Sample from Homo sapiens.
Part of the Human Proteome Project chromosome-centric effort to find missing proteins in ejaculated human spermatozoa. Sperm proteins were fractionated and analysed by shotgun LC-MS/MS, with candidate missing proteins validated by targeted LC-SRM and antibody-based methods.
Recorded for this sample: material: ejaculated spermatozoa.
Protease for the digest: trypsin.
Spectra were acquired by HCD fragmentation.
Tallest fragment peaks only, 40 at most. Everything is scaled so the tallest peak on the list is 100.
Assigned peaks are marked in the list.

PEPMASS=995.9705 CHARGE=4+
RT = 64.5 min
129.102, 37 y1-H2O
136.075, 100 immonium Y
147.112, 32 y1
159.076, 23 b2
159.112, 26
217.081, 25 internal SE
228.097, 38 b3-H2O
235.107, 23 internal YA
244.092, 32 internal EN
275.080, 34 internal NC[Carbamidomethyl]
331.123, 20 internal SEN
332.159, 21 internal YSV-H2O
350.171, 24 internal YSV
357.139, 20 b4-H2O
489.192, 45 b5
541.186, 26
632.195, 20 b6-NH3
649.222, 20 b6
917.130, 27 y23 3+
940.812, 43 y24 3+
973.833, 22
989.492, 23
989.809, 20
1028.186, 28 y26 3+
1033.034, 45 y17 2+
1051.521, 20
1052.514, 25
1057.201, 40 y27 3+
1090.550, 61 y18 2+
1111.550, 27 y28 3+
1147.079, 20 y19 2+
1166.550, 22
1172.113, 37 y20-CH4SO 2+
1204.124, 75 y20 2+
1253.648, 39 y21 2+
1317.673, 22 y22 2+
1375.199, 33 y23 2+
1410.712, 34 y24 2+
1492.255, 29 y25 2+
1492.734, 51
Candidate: ASSENC[Carbamidomethyl]YSVYADQVNIDYLMNRPQNLRLEM[Oxidation]TAAK, 45% or ASSENC[Carbamidomethyl]YSVYADQVNIDYLM[Oxidation]NRPQNLRLEMTAAK, 45%
Too few site-determining ions to place the modification firmly.
Organism: Homo sapiens